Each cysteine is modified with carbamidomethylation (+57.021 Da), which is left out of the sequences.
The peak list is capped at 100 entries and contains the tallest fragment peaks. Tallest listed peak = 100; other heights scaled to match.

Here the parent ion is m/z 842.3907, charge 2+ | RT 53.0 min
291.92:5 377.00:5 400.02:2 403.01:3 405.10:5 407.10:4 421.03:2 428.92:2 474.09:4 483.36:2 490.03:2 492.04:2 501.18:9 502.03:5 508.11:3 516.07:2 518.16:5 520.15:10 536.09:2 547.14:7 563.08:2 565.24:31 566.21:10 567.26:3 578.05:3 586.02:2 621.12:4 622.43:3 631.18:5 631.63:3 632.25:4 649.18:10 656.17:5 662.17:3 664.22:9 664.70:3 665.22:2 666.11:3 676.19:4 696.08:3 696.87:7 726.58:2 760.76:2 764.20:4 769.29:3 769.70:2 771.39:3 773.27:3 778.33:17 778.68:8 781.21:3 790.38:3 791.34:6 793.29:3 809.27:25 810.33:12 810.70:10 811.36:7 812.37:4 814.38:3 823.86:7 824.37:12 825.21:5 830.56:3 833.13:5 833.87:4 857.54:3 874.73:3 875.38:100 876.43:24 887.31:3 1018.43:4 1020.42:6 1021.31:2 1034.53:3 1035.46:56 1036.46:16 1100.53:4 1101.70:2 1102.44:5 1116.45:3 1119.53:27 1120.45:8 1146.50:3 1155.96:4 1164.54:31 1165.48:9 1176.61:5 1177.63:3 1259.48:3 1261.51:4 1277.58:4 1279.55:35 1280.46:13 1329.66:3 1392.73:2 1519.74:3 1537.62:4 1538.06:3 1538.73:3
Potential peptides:
- AGYLDECPNVGTM(+15.99)LK | very high, 99%
Modified residues: oxidation on M13
Calculated mass: 1682.7644 Da
Precursor mass error: +1.5 ppm
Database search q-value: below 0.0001
Observed mass: 1682.767 Da
Labelled peaks: y3 (407.10), y5 (565.24), y6 (664.22), y7 (778.33), y8 (875.38), y9 (1035.46), y10 (1164.54), y11 (1279.55), b4 (405.10), b5 (520.15), b6 (649.18), b7 (809.27), b9 (1020.42), b10 (1119.53), b12 (1277.58), y9-17 (1018.43), y10-18 (1146.50), y11-18 (1261.51), b6-18 (631.18), b7-18 (791.34), b10-17 (1102.44), b12-18 (1259.48), y5+i (566.21), b7+i (810.33), y8+i (876.43), b9+i (1021.31), y9+i (1036.46), b10+i (1120.45), y10+i (1165.48), y11+i (1280.46)

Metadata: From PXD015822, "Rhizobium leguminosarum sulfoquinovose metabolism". The biological source of the sample is Rhizobium cf. leguminosarum. Recorded for this sample: material: whole cell lysate; treatment: sulfoquinovose. Digestion of the proteins employed trypsin. MS2 spectra: CID, acquired on LTQ Orbitrap Elite. Expect fragment mass errors of up to 0.5 m/z.